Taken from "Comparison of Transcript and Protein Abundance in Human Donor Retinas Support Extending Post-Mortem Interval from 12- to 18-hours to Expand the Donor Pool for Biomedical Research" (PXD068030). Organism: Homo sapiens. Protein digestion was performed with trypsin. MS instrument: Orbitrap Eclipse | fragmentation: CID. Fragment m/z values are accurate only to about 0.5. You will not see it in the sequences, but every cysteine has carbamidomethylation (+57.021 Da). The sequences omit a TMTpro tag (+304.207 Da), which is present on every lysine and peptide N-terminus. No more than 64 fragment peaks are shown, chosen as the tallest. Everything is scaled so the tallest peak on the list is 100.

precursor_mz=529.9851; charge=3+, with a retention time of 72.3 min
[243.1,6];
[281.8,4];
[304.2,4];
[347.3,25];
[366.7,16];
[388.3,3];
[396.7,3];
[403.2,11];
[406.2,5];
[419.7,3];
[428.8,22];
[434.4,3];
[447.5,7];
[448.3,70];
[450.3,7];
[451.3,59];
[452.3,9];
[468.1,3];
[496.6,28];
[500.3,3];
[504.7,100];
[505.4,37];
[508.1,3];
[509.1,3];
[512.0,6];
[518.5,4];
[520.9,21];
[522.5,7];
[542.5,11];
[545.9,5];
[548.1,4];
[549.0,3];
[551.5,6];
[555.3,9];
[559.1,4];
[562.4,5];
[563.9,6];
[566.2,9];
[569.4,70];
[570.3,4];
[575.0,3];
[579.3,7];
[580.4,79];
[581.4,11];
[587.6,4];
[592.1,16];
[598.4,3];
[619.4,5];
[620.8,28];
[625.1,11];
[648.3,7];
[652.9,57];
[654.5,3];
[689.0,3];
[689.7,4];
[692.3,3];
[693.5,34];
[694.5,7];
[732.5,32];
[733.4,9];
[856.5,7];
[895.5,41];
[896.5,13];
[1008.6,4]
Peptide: QWLYLEK (99%)
PTMs: only the fixed ones
Calculated mass: 1586.9318 Da
Error: +1.1 ppm
Share of listed intensity explained: 62%
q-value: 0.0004
Protein match: Heat shock 70 kDa protein 12A (HSPA12A, O43301)
Protein positions: 132-138
Taxon: Homo sapiens
Precursor neutral mass: 1586.933 Da
Peak identities:
  451.3 y_1
  580.4 y_2
  693.5 y_3
  347.3 y_3 2+
  856.5 y_4
  428.8 y_4 2+
  619.4 b_2
  732.5 b_3
  366.7 b_3 2+
  895.5 b_4
  448.3 b_4 2+
  1008.6 b_5
  504.7 b_5 2+
  569.4 b_6 2+
  562.4 y_2-H2O
  452.3 y_1 13C
  581.4 y_2 13C
  694.5 y_3 13C
  733.4 b_3 13C
  896.5 b_4 13C